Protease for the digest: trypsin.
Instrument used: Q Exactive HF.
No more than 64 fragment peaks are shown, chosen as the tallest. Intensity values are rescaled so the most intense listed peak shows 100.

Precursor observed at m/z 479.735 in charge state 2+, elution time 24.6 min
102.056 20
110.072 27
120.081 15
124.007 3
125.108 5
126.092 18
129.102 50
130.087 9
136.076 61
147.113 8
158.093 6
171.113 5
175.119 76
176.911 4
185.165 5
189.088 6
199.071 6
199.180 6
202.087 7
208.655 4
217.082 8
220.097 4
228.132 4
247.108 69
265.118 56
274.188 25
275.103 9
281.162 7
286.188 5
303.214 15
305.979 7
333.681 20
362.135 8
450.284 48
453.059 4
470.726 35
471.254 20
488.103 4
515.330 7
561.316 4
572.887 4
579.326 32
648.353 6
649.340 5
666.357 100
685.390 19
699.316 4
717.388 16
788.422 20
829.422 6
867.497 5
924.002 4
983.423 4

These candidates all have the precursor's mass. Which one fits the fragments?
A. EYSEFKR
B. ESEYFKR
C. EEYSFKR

A fits best. The b and y ion matches total 7 for A, 5 for B and 4 for C.

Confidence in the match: 99%
Interpreted peaks: 175.12 y1+; 303.21 y2+; 450.28 y3+; 579.33 y4+; 666.36 y5+; 333.68 y5++; 829.42 y6+; 158.09 y1-NH3+; 286.19 y2-NH3+; 561.32 y4-H2O+; 281.16 y4-H2O++; 648.35 y5-H2O+; 275.10 b2-H2O+; 362.14 b3-H2O+; 102.06 a1+; 265.12 a2+; 470.73 prec-H2O++; 189.09 SE-CO internal; 199.07 SE-H2O internal; 217.08 SE internal; 120.08 F immonium; 136.08 Y immonium